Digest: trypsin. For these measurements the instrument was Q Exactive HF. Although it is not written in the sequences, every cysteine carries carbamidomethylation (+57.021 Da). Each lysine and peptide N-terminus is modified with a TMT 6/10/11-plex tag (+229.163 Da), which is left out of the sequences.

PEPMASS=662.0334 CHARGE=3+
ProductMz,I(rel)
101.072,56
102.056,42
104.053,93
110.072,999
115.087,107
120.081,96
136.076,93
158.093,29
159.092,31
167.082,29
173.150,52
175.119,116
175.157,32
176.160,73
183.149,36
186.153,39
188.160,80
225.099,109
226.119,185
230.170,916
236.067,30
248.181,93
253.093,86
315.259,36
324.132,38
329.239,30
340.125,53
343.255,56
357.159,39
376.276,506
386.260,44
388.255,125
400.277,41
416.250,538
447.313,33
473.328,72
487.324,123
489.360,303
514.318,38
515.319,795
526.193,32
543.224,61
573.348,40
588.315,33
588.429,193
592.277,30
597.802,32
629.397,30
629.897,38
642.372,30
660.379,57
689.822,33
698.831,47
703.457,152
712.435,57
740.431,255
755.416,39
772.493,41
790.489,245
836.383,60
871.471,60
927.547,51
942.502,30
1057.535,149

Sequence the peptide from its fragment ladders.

Taking the precursor at m/z 662.0334 with its charge of 3+, we get a neutral mass of 1983.078 Da.

With water plus a proton (19.018) as the starting point, the y ladder from the C-terminus reads:
y1 376.276: +357.258 = K(+229.16)
y2 489.360: +113.084 = L/I
y3 588.429: +99.069 = V
y4 703.457: +115.028 = D
y5 790.489: +87.032 = S
y6 927.547: +137.058 = H
Intact peptide (MH+) less the final y ion: 1056.54 = unidentified residues

b ladder, read from the N-terminal end, beginning with a proton (1.007):
b1 416.250: +415.243 = W with the terminal +229.16
b2 515.319: +99.069 = V
b4 740.431: +225.112 = maybe P + Q; order not shown
b5 871.471: +131.040 = M
b6 942.502: +71.031 = A
b7 1057.535: +115.033 = D

The steps fix WV<gap 225.112>MADHSDVLK, where a mass stands for residues that they leave open. Any L could be I.

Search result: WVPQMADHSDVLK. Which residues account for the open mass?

225.112 Da is PQ, whose residues add up to 225.111.
Its calculated mass is 1983.065 Da, and the precursor gives 1983.078.

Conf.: high
Peak labels: y1 +K (376.276), y2 +L (489.360), y3 +V (588.429), y4 +D (703.457), y5 +S (790.489), y6 +H (927.547), b1 +W (416.250), b2 +V (515.319), b4 +PQ (740.431), b5 +M (871.471), b6 +A (942.502), b7 +D (1057.535), b8++ +H (597.802), b10++ +SD (698.831), b10-H2O++ (689.822), a1 (388.255), a2 (487.324), a4 (712.435), int(HS) (225.099), int(PQ) (226.119), int(DH) (253.093), int(ADH) (324.132), int(DHS) (340.125), int(PQM) (357.159), int(PQMAD) (543.224), immonium Q (101.072), immonium M (104.053), immonium H (110.072), immonium W (159.092), intact tag (230.170)